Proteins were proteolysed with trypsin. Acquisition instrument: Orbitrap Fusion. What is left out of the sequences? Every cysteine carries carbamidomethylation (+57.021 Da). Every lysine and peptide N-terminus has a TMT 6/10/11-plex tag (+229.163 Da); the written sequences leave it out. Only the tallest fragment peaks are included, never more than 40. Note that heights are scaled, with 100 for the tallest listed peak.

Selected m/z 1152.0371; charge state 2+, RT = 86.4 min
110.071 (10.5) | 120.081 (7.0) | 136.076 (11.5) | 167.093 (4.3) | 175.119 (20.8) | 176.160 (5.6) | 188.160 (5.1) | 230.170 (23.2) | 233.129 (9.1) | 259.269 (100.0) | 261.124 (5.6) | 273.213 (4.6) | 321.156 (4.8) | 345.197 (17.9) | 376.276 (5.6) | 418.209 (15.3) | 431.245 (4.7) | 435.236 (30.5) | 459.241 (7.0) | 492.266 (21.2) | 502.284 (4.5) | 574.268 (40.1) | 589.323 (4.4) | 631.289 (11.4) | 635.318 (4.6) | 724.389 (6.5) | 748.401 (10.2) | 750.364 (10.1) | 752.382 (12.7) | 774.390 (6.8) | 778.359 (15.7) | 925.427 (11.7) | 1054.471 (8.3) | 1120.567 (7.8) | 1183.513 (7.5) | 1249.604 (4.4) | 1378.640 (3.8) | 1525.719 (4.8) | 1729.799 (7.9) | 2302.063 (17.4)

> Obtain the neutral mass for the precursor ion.
2302.060 Da. Working: subtract the proton mass 1.00728 from the m/z, then multiply by 2.

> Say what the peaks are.
imm F (120.081) | imm Y (136.076) | y1 (175.119) | intact tag (230.170) | int(PY-CO) (233.129) | int(PY) (261.124) | y2-NH3 (321.156) | b1 (345.197) | y3-NH3 (418.209) | a2 (431.245) | y3 (435.236) | b2 (459.241) | b3 (574.268) | b4 (631.289) | y5 (635.318) | y6 (748.401) | a5 (750.364) | b5 (778.359) | b6 (925.427) | b7 (1054.471) | y10 (1120.567) | b8 (1183.513) | y11 (1249.604) | y12 (1378.640) | y13 (1525.719) | y15 (1729.799)

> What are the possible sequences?
DNDGFFEETAAEIAEPYR
Est. probability: 99%

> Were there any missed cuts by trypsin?
None were missed.

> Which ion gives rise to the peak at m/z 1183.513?
m/z 1183.513: b8, the first 8 residues (DNDGFFEE), charge 1+.